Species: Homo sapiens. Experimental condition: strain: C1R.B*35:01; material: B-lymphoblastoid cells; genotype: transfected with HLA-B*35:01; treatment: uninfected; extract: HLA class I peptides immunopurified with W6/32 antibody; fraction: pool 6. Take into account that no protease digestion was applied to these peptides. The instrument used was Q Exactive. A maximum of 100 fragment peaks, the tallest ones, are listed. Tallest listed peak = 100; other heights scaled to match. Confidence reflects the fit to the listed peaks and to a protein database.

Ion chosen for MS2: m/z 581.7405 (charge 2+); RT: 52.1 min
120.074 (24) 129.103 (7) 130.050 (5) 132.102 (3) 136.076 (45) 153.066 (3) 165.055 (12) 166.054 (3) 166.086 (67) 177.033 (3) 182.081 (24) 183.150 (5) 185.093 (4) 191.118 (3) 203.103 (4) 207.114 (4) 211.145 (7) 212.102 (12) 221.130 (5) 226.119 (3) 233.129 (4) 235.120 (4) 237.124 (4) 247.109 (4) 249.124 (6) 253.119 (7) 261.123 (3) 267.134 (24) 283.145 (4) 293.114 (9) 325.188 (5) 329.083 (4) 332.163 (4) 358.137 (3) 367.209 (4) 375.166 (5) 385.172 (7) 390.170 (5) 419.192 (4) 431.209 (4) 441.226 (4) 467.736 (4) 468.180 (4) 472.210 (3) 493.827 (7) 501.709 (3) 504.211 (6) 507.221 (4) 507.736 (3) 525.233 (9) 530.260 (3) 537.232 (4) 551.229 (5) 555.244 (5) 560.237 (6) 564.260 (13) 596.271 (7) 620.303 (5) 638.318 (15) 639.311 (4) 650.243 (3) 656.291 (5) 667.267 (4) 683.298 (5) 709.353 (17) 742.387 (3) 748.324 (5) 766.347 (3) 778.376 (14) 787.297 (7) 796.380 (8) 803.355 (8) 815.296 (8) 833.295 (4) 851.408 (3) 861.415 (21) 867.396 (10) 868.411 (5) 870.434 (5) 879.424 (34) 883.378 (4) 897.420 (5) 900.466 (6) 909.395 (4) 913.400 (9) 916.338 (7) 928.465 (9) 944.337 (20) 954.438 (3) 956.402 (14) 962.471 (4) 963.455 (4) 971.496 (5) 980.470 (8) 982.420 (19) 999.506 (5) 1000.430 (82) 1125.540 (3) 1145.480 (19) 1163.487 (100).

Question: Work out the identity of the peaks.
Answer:
mz,ion
136.076,Y immonium
166.086,y1
212.102,b2
253.119,y2
358.137,b3-NH3
375.166,b3
504.211,b4
650.243,b5-NH3
667.267,b5

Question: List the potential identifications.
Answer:
1) NPYEYENSF: 0.98